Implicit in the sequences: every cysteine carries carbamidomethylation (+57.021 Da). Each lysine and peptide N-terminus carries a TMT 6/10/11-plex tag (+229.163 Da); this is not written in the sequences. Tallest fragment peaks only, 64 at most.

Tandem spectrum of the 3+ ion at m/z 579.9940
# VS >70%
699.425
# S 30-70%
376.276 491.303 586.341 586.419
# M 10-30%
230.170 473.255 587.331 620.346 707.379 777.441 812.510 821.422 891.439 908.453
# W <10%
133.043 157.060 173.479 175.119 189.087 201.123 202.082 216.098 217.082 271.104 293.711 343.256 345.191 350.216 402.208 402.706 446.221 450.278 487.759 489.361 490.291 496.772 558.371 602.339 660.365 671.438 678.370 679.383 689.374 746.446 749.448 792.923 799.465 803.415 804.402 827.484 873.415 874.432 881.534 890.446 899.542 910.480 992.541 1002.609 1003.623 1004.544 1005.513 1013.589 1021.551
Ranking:
  LM(+15.99)STVNTCPIK | secure, 99%
Molecular formula: C69[13C]8H134N16[15N]2O22S2
Calculated mass: 1736.9571 Da
Share of listed intensity explained: 23%
Bonds covered: 8 of 10
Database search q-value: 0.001
From protein: Uncharacterized protein (CHLRE_11g467725v5, A8JEF5)
Location: 271-281
Order taken from the database: S3-T4, N6-T7
Labelled peaks: {"imm. C(cam)": 133.04, "intact tag": 230.17, "y3++": 293.71, "b1": 343.26, "y1": 376.28, "y2": 489.36, "b2": 490.29, "y3": 586.42, "b4-H2O": 660.37, "b4": 678.37, "y4": 746.45, "a5": 749.45, "b5": 777.44, "b6-CH4SO": 827.48, "b7": 992.54}

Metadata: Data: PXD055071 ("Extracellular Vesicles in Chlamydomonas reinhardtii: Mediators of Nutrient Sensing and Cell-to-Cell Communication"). Taxonomy: Chlamydomonas reinhardtii. The sample: material: extracellular vesicles from culture medium. Proteolysis was carried out with trypsin. Acquisition: HCD on Orbitrap Fusion.